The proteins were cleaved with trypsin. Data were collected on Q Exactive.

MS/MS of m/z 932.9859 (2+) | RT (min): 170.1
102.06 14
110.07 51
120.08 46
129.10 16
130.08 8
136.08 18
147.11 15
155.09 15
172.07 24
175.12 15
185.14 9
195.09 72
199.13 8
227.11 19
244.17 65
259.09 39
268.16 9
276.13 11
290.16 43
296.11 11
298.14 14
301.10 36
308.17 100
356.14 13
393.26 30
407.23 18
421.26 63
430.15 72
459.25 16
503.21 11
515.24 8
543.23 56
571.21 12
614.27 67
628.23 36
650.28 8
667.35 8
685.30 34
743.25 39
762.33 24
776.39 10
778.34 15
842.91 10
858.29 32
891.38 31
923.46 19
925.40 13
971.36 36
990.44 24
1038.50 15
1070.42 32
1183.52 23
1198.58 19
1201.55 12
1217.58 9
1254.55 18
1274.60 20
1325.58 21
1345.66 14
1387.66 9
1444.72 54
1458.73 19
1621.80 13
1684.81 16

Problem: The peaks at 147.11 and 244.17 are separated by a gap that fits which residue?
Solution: It works out to 97.06, which fits proline (P) (residue mass 97.05).

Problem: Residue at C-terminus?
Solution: K, lysine.

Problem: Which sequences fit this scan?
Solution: HGLIPEEFFQFLYPK
Probability: 99%
Other candidates: none

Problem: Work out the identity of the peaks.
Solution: imm(E) at 102.06, imm(H) at 110.07, imm(F) at 120.08, y1-H2O at 129.10, imm(Y) at 136.08, y1 at 147.11, b2 at 195.09, y2 at 244.17, b3-H2O at 290.16, b3 at 308.17, internal PEE at 356.14, a4 at 393.26, y3 at 407.23, b4 at 421.26, internal PEEF at 503.21, internal PEEFF at 650.28, b7 at 776.39, internal PEEFFQ at 778.34, b8 at 923.46, b10 at 1198.58, b11 at 1345.66, y11 at 1444.72, b12 at 1458.73, b13 at 1621.80
Another precursor seems to contribute: IC(mmts)DPGLTSFEPEALGNLVEGMDFHR, 3+, precursor 931.76. Ions: y1 at 175.12, y3 at 459.25, y6 at 762.33, y7 at 891.38, y8 at 990.44, y10 at 1217.58, y11 at 1274.60, y15 at 1684.81